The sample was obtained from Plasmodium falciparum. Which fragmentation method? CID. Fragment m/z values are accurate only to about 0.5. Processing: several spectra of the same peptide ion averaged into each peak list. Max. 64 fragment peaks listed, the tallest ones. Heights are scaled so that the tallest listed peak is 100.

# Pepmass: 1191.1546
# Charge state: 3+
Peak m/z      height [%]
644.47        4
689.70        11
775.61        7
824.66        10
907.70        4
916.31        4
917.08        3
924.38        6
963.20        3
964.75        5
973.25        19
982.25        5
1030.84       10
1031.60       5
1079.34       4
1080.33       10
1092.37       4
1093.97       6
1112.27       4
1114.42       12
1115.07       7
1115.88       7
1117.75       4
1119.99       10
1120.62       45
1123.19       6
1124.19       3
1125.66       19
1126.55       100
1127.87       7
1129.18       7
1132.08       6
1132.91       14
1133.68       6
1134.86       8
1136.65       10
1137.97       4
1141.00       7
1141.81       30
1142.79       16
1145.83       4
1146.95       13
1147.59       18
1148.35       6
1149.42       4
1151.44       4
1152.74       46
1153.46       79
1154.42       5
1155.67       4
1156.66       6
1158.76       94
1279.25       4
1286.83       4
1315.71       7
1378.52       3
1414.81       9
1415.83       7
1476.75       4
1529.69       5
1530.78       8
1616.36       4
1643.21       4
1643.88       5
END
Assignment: KNSSNNNNNNTIVDIS[+79.9663]DGDYTNDEEGT[+79.9663]NKPK (confidence 0.40) / KNSSNNNNNNTIVDIS[+79.9663]DGDYT[+79.9663]NDEEGTNKPK (confidence 0.35) / KNSSNNNNNNTIVDIS[+79.9663]DGDY[+79.9663]TNDEEGTNKPK (confidence 0.10) / other (confidence 0.15)
Too few site-determining ions to place the modification firmly.
Species: Plasmodium falciparum
Matched peaks for the leading candidate:
prec-H3PO4+++	1158.76
y17-H3PO4++	973.25
y12-H3PO4++	689.70
y19-H2O++	1119.99
y21+++ or y14++	824.66
y18-H3PO4++	1030.84
y9-NH3 or y19-H3PO4++	1080.33
y20-H3PO4++ or b30-H2O+++	1136.65
b13	1414.81
b13 isotope	1415.83
b12	1315.71
y19++	1129.18
b21-H3PO4++	1132.08
b14	1529.69
y16-H3PO4++	916.31